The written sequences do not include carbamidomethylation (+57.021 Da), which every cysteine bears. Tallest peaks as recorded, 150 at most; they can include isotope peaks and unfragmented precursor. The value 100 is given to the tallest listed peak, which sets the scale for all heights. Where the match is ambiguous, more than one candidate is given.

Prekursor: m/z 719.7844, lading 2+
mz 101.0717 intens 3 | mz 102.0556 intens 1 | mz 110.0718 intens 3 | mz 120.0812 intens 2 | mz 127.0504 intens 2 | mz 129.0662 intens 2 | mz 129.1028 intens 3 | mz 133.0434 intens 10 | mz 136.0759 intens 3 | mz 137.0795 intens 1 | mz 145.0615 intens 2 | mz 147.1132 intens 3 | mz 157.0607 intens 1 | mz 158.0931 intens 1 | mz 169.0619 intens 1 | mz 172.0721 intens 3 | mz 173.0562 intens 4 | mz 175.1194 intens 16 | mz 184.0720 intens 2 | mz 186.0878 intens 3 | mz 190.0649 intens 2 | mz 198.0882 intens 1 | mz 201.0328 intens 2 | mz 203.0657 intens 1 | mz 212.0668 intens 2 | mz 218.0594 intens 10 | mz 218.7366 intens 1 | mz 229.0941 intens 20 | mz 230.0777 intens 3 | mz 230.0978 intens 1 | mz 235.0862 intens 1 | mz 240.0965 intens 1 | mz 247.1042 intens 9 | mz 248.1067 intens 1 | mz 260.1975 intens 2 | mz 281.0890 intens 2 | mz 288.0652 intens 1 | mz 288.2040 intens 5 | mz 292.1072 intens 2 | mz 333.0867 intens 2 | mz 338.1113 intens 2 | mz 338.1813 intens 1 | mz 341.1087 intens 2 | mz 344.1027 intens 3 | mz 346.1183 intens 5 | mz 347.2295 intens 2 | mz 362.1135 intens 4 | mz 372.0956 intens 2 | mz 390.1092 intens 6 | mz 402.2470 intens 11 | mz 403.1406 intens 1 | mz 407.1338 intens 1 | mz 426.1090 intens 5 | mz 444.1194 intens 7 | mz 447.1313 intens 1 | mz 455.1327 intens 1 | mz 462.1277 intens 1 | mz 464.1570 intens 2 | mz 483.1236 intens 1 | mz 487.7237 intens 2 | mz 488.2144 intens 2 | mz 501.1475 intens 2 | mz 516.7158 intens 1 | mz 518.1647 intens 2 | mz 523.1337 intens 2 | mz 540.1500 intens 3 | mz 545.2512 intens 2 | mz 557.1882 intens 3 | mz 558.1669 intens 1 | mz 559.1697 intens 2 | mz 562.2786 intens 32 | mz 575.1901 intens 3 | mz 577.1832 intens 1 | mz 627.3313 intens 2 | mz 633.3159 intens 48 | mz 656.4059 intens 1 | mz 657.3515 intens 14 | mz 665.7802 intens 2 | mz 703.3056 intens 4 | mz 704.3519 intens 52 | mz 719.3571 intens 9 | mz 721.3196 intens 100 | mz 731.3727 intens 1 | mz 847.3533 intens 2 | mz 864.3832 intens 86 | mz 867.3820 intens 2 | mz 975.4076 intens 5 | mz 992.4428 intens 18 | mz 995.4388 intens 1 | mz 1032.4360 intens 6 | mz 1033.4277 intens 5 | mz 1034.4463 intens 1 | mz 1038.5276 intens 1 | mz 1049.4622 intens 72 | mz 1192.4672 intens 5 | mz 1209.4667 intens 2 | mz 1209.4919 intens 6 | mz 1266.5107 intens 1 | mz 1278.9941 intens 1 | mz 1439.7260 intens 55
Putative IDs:
- GDGCGQCAACNLR | confident
Modified residues: only the fixed ones
Chemical formula: C52H87N21O21S3
Theoretical neutral mass: 1437.5548 Da
Error: -0.4 ppm
Cleavages seen: 11 of 12
Protein: 7-cyano-7-deazaguanine synthase (queC, A0A157DFL5)
Position in protein: 194-206
Order taken from the database: G1-D2
Explained peaks: 101.0717 -> imm Q; 133.0434 -> imm C(cam); 145.0615 -> a2; 158.0931 -> y1-NH3; 173.0562 -> b2; 175.1194 -> y1; 186.0878 -> int GQ; 190.0649 -> int GC-CO; 212.0668 -> b3-H2O; 218.0594 -> int GC; 230.0777 -> b3; 288.2040 -> y2; 333.0867 -> int DGC; 346.1183 -> int CGQ; 362.1135 -> a4; 372.0956 -> b4-H2O; 390.1092 -> b4; 402.2470 -> y3; 403.1406 -> int GCGQ; 447.1313 -> b5; 488.2144 -> y8-NH3(2+); 545.2512 -> y4-NH3; 558.1669 -> b6-NH3; 562.2786 -> y4; 575.1901 -> b6; 633.3159 -> y5; 704.3519 -> y6; 847.3533 -> y7-NH3; 864.3832 -> y7; 975.4076 -> y8-NH3; 992.4428 -> y8; 1032.4360 -> y9-NH3; 1049.4622 -> y9; 1192.4672 -> y10-NH3; 1209.4919 -> y10; 1266.5107 -> y11

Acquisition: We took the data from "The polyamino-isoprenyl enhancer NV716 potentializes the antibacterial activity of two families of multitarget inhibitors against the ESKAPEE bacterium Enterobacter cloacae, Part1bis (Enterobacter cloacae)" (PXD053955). Sampled organism(s): Enterobacter cloacae. Sample details: strain: ATCC 23355; material: cell lysate; extract: streptavidin enrichment of click-labelled proteins. The digestion used trypsin. For these measurements the instrument was Q Exactive Plus. These are deconvoluted peaks, so an ion of higher charge, the precursor included, can appear at its 1+ m/z.